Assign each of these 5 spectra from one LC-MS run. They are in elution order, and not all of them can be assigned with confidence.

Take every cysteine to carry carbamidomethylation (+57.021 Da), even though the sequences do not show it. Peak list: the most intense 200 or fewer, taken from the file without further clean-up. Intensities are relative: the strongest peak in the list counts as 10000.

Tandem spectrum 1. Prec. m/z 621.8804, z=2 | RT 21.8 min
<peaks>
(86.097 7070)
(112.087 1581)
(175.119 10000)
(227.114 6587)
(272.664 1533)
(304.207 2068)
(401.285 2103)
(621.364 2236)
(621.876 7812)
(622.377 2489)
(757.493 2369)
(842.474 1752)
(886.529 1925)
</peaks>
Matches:
1. SRIEKVEILR, probability 90%
Bond coverage: 4 of 9 | Precursor neutral mass: 1241.746 Da
Identified fragments:
| m/z | ion |
|---|---|
| 175.119 | y1 |
| 621.876 | parent(2+) |
| 86.097 | imm. L/I |
| 227.114 | b2-NH3 |
| 622.377 | parent(2+) isotope |
| 757.493 | y6 |
| 401.285 | y3 |
| 886.529 | y7 |
| 842.474 | b7 |
| 112.087 | imm. R-NH3 |

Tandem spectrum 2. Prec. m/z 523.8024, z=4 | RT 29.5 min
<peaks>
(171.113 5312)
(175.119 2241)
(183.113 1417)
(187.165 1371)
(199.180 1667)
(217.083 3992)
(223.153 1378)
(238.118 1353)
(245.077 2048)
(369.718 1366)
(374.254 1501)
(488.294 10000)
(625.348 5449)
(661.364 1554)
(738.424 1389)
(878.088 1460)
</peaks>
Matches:
1. GLDEQTKKLILDLHNKAR, probability 90%
Bond coverage: 6 of 17 | Precursor neutral mass: 2091.180 Da
Identified fragments:
| m/z | ion |
|---|---|
| 488.294 | y4 |
| 625.348 | y5 |
| 171.113 | b2 |
| 217.083 | internal-DE-CO |
| 175.119 | y1 |
| 245.077 | internal-DE |
| 374.254 | y3 |
| 738.424 | y6 |
| 369.718 | y6(2+) |

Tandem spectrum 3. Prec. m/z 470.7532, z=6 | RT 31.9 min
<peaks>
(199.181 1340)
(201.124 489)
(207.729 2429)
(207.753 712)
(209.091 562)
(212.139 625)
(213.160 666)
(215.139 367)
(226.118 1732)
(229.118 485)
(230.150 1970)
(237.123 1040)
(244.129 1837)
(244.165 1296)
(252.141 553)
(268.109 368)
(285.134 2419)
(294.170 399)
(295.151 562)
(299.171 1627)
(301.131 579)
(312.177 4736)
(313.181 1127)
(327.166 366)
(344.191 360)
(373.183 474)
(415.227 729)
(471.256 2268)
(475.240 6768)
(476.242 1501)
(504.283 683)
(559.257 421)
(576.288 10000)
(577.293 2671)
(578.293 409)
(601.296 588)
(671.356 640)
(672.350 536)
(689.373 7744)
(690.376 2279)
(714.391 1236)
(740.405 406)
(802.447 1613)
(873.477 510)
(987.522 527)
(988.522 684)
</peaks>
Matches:
1. VLDKFHFTKDSVADTKNAILTYHR, probability 90%
Bond coverage: 10 of 23 | Precursor neutral mass: 2818.476 Da
Identified fragments:
| m/z | ion |
|---|---|
| 576.288 | y4 |
| 689.373 | y5 |
| 475.240 | y3 |
| 312.177 | y2 |
| 577.293 | y4 isotope |
| 285.134 | internal-FH |
| 690.376 | y5 isotope |
| 230.150 | internal-TK |
| 244.129 | internal-DK |
| 299.171 | internal-NAI |
| 802.447 | y6 |
| 476.242 | y3 isotope |
| 313.181 | y2 isotope |
| 415.227 | internal-TKNA |
| 988.522 | b8 |
| 504.283 | internal-LDKF |
| 213.160 | b2 |
| 671.356 | y5-H2O |
| 212.139 | internal-TK-H2O |
| 301.131 | internal-YH |
| 295.151 | y2-NH3 |
| 672.350 | y5-NH3 |
| 987.522 | y8 |
| 873.477 | y7 |
| 201.124 | internal-LD-CO |
| 229.118 | internal-LD |
| 559.257 | y4-NH3 |
| 578.293 | y4 2nd isotope |
| 740.405 | b6 |
| 215.139 | internal-LT |
| 344.191 | internal-TKN |

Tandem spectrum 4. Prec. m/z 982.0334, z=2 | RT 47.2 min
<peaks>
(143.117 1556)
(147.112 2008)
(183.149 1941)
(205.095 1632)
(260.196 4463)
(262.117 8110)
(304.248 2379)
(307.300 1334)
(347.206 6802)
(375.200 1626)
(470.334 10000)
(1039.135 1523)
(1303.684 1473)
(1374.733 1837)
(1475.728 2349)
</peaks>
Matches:
1. FGGILTAEDLANYQPILK, probability 90%
Bond coverage: 8 of 17 | Precursor neutral mass: 1962.052 Da
Identified fragments:
| m/z | ion |
|---|---|
| 470.334 | y4 |
| 262.117 | b3 |
| 347.206 | a4 |
| 260.196 | y2 |
| 1475.728 | b14-H2O |
| 147.112 | y1 |
| 1374.733 | y12 |
| 205.095 | b2 |
| 375.200 | b4 |
| 1303.684 | y11 |

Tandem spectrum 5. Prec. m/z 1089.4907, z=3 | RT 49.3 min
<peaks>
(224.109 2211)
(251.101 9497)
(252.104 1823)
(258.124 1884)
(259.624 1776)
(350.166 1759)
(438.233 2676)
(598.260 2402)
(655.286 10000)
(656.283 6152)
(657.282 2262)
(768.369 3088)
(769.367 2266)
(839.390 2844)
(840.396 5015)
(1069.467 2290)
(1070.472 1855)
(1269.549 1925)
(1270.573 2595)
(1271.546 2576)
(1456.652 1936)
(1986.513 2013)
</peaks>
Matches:
1. SYVSQWETGHYTQMLWAETEALGCGYAK, probability 60%
2. none of these, probability 40%
Precursor neutral mass: 3265.450 Da
Identified fragments:
| m/z | ion |
|---|---|
| 655.286 | y6 |
| 251.101 | b2 |
| 656.283 | y6 isotope |
| 768.369 | y7 |
| 839.390 | y8 |
| 438.233 | y4 |
| 598.260 | y5 |
| 769.367 | y7 isotope |
| 657.282 | y6 2nd isotope |
| 1269.549 | y12 |
| 258.124 | internal-WA |
| 252.104 | b2 isotope |
| 350.166 | b3 |

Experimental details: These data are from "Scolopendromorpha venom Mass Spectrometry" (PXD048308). The sample: organism: Hemiscolopendra marginata; material: whole venom; extract: tryptic digest with spiked E. coli protein standards. Digest: trypsin. The peptides were measured on Q Exactive HF.